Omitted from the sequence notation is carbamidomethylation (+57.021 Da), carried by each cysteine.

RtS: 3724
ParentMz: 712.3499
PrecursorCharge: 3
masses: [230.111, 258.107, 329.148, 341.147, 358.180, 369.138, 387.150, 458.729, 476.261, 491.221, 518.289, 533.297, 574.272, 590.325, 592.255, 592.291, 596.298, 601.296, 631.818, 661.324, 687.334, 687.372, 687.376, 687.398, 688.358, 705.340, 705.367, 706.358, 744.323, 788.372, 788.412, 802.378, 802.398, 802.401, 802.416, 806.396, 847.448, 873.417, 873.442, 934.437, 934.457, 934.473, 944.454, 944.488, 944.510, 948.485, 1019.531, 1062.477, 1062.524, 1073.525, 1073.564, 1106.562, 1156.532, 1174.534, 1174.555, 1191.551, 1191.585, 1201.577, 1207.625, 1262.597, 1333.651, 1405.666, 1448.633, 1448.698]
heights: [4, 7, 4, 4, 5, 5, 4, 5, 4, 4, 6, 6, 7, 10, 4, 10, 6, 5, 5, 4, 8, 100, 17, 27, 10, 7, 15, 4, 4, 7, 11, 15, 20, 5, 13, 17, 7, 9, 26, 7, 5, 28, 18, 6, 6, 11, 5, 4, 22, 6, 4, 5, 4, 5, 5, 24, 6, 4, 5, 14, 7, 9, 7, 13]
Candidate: [-17.0265]-QLEHTITQQEAADPGSATVR (99%)
Formula: C89H143N27O34 | Theoretical neutral mass: 2134.0291 Da | Explained intensity: 37% | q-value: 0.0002 | Protein match: S-syntaxin (D915_005119, A0A4E0R5H0) | Location: 102-121 | Species: Fasciola hepatica
Ion assignments: 258.107 is internal AAD, 341.147 is internal ADPG, 387.150 is internal EAAD, 458.729 is b8-H2O++, 491.221 is b4, 533.297 is y5, 574.272 is b5-H2O, 590.325 is y6, 592.291 is y12-H2O++, 601.296 is y12++, 687.334 is b6-H2O, 687.376 is y7, 705.367 is b6, 706.358 is precursor-H2O+++, 802.401 is y8, 806.396 is b7, 873.442 is y9, 934.457 is b8, 944.488 is y10, 1062.524 is b9, 1073.525 is y11, 1174.534 is b10-NH3, 1191.551 is b10, 1201.577 is y12, 1262.597 is b11, 1333.651 is b12

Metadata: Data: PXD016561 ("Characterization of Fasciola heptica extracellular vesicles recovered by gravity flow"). The biological source of the sample is Fasciola hepatica. Recorded for this sample: material: extracellular vesicles from excretory-secretory products; time: adult stage, 5 h culture; extract: gravity flow dialysis isolation. The protease used was trypsin.